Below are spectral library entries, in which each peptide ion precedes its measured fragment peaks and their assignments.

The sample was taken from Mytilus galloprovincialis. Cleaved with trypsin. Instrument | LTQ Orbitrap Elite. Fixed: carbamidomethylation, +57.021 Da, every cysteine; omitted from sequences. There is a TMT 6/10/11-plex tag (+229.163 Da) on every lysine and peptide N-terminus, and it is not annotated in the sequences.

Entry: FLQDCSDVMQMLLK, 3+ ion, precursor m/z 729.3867
<peaks>
100.593   12
103.254   15
104.053   17 = immonium M
107.252   13
107.551   14
116.388   18
136.144   14
139.367   13
147.233   13
157.436   13
166.109   13
182.970   20
191.092   14
197.129   21
202.274   14
218.797   15
230.171   37 = whole tag
240.579   16
251.248   40
259.263   35
287.684   17
292.464   23
315.762   18
356.654   23
376.277   41 = y1
377.239   20 = b1
385.456   18
470.238   18
477.578   19
482.786   20
489.361   57 = y2
490.326   21 = b2
493.865   23
602.445   30 = y3
602.741   20
618.382   34 = b3
637.772   20
691.516   22
717.391   26
733.407   40 = b4
778.548   23
951.020   29
1089.812   27
1095.498   100 = b7
1096.165   26
1101.869   25
1110.585   26
1120.109   27
1129.319   25
1169.985   29
1185.011   29
1308.575   31 = b9-NH3
1381.005   31
1387.042   27
1395.059   27
1516.043   28
1525.391   32
1527.124   32
</peaks>
Reliability: 0.99